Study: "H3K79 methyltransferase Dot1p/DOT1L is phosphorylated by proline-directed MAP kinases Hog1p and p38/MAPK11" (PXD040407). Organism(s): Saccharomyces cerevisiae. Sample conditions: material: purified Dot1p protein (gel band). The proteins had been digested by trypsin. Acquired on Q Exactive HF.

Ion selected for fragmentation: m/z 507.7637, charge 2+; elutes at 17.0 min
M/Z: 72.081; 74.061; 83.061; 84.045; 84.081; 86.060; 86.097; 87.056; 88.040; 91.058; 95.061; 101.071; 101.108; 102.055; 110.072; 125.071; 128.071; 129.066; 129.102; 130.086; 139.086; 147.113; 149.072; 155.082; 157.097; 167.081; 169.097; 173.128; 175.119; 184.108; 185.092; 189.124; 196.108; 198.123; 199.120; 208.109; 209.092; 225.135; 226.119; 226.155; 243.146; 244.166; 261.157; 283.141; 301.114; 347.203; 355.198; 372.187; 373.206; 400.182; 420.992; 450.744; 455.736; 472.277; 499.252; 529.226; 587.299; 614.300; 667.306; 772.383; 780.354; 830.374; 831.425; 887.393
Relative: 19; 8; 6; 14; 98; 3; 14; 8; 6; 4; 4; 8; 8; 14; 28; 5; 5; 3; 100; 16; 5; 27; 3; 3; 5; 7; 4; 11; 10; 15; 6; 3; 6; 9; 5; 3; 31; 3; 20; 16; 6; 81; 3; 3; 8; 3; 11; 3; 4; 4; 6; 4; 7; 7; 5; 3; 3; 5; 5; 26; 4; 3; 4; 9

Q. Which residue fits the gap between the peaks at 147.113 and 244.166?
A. Gap: 97.053 | Match: proline (P) | Residue mass: 97.053

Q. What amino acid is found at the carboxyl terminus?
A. It is lysine (K).

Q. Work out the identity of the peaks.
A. immonium V at 72.081, immonium E-H2O at 84.045, immonium K-NH3 at 84.081, a1 at 87.056, immonium D at 88.040, immonium Q at 101.071, immonium K at 101.108, immonium E at 102.055, y1-H2O at 129.102, y1-NH3 at 130.086, y1 at 147.113, b2-H2O at 225.135, b2-NH3 at 226.119, y2-H2O at 226.155, b2 at 243.146, y2 at 244.166, b3-NH3 at 283.141, int(GQD) at 301.114, y3-H2O at 355.198, y3 at 373.206, int(GQDV) at 400.182, y8^2 at 450.744, y4 at 472.277, precursor-NH3^2 at 499.252, y5 at 587.299, y7 at 772.383

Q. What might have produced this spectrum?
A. NKGQDVEPK (prob. 0.99)

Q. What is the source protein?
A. Oxysterol-binding protein homolog 3 (OSH3, P38713), residues 953 to 961.